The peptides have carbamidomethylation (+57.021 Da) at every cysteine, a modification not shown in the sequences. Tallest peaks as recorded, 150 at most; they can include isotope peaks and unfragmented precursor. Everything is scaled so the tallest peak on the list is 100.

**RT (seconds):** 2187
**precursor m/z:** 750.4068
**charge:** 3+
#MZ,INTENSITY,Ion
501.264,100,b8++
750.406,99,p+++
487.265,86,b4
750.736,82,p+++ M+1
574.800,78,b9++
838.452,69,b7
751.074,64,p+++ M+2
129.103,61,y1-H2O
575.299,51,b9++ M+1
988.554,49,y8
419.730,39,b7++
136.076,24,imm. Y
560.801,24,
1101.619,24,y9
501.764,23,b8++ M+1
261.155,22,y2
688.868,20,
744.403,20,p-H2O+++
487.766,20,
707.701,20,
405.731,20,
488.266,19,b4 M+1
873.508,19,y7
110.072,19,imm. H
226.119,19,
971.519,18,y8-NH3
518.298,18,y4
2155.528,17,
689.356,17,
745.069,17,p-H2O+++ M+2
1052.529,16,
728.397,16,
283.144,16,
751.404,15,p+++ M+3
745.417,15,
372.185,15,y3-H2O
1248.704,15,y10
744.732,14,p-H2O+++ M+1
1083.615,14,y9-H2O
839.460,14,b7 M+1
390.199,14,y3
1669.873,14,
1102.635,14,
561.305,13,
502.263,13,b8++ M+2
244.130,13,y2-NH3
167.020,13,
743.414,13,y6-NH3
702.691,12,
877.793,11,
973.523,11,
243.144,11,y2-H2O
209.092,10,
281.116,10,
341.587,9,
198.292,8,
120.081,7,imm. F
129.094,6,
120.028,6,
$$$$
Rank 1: SKDRITHYFIDLNKKENK (0.99)
Formula: C100H161N29O30 | Observed mass: 2248.199 Da | Residues the ladder does not order: S1-R4, I5-H7, L12-K14, N17-K18

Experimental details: Biological source: Homo sapiens. Digest: trypsin. Peptide fragmentation: HCD.